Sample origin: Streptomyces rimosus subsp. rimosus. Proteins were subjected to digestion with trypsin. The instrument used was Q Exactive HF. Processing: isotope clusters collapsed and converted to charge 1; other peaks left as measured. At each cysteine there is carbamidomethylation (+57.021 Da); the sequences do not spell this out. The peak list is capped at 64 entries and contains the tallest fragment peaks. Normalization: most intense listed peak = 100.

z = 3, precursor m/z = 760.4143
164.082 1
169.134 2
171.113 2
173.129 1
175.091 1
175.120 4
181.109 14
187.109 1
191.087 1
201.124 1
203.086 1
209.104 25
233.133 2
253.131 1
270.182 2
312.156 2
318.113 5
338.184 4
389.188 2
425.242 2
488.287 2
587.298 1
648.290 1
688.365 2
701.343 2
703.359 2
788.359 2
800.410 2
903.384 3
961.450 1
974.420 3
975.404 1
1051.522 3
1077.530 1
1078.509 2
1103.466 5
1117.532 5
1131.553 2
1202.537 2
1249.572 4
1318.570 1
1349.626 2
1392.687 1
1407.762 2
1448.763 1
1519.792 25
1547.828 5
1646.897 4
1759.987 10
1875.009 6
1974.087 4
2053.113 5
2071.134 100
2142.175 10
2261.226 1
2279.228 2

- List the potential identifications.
  HAPVDLVVLQRPHEAELAER (99%)

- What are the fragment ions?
  175.12 → y1
488.29 → y4
688.37 → y6
1051.52 → y9
1448.76 → y12
1547.83 → y13
1646.90 → y14
1759.99 → y15
1875.01 → y16
1974.09 → y17
2071.13 → y18
2142.18 → y19
209.10 → b2
2053.11 → y18-H2O
181.11 → a2
2279.23 → parent
312.16 → internal PVD
425.24 → internal PVDL

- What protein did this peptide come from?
  D-inositol 3-phosphate glycosyltransferase (SRIMR7_08435, A0ABY3Z0Y8), residues 58 to 77.

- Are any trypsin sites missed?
  The peptide contains none.